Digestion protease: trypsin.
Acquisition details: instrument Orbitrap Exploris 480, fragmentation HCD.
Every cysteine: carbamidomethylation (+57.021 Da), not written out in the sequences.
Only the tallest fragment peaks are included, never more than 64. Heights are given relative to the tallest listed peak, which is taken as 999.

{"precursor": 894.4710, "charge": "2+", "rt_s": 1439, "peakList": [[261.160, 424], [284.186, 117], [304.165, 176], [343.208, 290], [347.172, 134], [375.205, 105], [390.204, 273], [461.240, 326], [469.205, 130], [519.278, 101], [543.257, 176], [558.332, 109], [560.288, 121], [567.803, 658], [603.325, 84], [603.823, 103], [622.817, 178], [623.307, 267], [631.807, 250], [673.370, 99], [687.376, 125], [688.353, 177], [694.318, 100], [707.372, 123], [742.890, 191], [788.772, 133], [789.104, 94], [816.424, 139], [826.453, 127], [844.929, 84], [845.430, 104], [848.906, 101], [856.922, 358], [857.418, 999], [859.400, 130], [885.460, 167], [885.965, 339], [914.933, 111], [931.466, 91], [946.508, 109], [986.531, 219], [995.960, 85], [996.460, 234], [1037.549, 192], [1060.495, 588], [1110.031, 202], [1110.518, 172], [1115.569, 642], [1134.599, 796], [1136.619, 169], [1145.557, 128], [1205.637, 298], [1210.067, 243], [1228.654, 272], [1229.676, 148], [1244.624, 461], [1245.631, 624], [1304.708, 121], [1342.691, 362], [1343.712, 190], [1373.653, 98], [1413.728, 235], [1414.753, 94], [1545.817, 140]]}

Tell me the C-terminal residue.
R, arginine.

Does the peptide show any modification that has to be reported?
Nope.

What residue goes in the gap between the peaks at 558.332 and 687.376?
The observed gap, 129.044, agrees with the residue mass of glutamate (E), 129.043.

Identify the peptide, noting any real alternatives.
VGFAANIEEGLESKPAR - 0.99

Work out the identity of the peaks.
343.208 [y3], 558.332 [y5], 687.376 [y6], 986.531 [y9], 1115.569 [y10], 1228.654 [y11], 1342.691 [y12], 1413.728 [y13], 707.372 [y13^2+], 742.890 [y14^2+], 816.424 [y15^2+], 844.929 [y16^2+], 304.165 [b3], 375.205 [b4], 560.288 [b6], 673.370 [b7], 931.466 [b9], 543.257 [b6-NH3], 885.460 [precursor-H2O^2+], 885.965 [precursor-NH3^2+], 347.172 [internal GFAA], 845.430 [y16^2+ 13C]